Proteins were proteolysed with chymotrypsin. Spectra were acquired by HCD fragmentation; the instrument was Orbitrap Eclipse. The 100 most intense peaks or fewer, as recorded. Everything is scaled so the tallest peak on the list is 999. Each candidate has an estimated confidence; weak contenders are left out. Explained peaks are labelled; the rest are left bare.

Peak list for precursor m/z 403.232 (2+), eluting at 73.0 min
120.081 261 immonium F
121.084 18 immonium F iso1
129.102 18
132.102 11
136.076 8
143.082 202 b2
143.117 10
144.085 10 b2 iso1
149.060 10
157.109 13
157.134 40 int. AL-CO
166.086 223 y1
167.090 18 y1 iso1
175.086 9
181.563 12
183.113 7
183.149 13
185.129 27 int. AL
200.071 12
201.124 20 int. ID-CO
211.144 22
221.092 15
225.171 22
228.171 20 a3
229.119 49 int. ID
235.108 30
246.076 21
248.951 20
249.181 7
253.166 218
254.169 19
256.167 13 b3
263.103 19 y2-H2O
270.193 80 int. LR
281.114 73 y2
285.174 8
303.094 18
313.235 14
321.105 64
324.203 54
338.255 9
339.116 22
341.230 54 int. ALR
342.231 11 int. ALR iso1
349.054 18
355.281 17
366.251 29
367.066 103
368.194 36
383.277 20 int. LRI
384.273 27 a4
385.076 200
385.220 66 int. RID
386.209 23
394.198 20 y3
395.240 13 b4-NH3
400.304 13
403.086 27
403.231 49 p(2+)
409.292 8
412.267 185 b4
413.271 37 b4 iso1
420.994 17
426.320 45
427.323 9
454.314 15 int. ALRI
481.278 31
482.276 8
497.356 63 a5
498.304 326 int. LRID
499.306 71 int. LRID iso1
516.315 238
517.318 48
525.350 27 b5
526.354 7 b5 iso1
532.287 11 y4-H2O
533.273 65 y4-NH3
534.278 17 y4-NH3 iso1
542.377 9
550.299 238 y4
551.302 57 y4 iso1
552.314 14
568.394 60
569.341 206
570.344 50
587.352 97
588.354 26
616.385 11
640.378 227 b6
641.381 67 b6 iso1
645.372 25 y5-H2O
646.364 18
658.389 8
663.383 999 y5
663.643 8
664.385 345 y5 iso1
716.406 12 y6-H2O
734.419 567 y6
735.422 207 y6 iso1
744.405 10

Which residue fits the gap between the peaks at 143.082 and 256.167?
gap=113.085; residue=leucine or isoleucine (L/I); residue mass=113.084

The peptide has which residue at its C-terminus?
Phenylalanine (F)

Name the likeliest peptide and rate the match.
1) AALRIDF (prob. 99%)

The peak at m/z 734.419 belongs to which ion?
The ion observed at m/z 734.419 is y6. It represents the last 6 residues (ALRIDF), charge 1+.

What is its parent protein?
Guanine nucleotide-binding protein G(z) subunit alpha (GNAZ, P19086), residues 89 to 95.

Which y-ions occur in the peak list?
y1, y2, y3, y4, y5 and y6.